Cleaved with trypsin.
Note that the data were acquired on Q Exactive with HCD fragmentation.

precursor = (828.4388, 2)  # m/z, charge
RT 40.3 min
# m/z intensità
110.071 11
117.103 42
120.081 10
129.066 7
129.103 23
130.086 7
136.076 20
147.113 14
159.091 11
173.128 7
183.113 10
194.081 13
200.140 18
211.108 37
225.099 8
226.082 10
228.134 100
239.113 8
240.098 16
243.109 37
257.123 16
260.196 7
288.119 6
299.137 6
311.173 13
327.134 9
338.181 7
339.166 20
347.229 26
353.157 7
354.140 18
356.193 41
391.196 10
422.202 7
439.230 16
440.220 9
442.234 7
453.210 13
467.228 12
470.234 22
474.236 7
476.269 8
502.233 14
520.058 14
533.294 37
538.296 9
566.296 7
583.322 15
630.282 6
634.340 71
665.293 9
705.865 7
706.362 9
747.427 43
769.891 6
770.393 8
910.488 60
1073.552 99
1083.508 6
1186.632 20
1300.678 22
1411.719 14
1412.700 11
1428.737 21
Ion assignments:
ion	m/z
y1	147.113
y2	260.196
y3	347.229
y4	476.269
y5	533.294
y6	634.340
y7	747.427
y8	910.488
y9	1073.552
y10	1186.632
y11	1300.678
y12	1428.737
b2	228.134
b3	356.193
b4	470.234
b5	583.322
y1-18	129.103
y1-17	130.086
y12-17	1411.719
y12-18^2	705.865
y12-17^2	706.362
y13-18^2	769.891
y13-17^2	770.393
b2-17	211.108
b3-18	338.181
b3-17	339.166
b4-17	453.210
b5-17	566.296
a2	200.140
internal QN	243.109
internal QQ	257.123
internal TGE	288.119
internal YY-28	299.137
internal YY	327.134
internal NIY	391.196
internal IYY	440.220
imm Y	136.076
Best candidate: VQQNIYYITGESLK (high, 99%)
Modifications: none
Calculated mass: 1654.8566 Da
Bond coverage: 12 of 13
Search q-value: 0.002
Precursor neutral mass: 1654.863 Da
Order not shown by the fragments: V1-Q2